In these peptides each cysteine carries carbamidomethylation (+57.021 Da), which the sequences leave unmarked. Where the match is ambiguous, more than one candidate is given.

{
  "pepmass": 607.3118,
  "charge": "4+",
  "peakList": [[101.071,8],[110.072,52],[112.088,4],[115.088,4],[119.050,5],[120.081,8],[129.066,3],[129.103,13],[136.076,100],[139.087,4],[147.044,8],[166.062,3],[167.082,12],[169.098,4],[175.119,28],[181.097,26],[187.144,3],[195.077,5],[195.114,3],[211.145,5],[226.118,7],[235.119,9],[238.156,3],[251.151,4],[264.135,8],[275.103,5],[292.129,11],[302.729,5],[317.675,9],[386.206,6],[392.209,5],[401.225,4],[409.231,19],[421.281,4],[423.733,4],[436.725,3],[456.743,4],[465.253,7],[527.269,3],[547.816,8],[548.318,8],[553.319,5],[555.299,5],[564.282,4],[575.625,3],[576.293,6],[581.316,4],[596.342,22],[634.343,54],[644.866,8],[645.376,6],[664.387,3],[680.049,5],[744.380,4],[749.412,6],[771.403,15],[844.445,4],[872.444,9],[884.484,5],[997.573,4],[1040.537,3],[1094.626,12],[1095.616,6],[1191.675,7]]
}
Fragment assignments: y1 +R at 175.119, y3 +PH at 409.231, y5 +PQ at 634.343, y5++ at 317.675, y6 +H at 771.403, y6++ at 386.206, y7 +L at 884.484, y8 +L at 997.573, y9 +P at 1094.626, y9++ at 547.816, y10 +P at 1191.675, y10++ at 596.342, y11++ +P at 644.866, b2 +YQ at 292.129, b4 +QR at 576.293, b6 +PA at 744.380, b7 +Q at 872.444, b7++ at 436.725, y3-NH3 at 392.209, b2-NH3 at 275.103, b9-H3PO4 at 1040.537, a2 at 264.135, a7 at 844.445, PA internal at 169.098, PP internal at 195.114, PL internal at 211.145, PQ internal at 226.118, HP internal at 235.119, LH internal at 251.151, PPLL internal at 421.281, Q immonium at 101.071, H immonium at 110.072, R-NH3 immonium at 112.088, Y immonium at 136.076, y9++ isotope at 548.318
Rank 1: YQQRPAQVS(ph)PPPLLHPQPHR
Conf.: near certain
Lower-ranked matches: none found
Modified residues: phosphorylation on S9
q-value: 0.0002
Protein: UPF0132 domain-containing protein (NCU04413, Q7RZ61)
Protein positions: 46-65
Precursor neutral mass: 2425.218 Da
Order taken from the database: Y1-Q2, Q3-R4, P5-A6, V8-S9, P16-Q17, P18-H19

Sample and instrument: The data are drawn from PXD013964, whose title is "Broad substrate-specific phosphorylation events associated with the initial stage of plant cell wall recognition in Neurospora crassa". The sample is from Neurospora crassa. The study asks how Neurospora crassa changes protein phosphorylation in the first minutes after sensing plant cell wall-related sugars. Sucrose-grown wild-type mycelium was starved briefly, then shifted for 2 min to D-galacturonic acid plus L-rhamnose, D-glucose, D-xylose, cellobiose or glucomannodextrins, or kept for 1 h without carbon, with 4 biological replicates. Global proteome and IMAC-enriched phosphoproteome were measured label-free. Peptides were generated by digestion with trypsin. Which instrument? Q Exactive.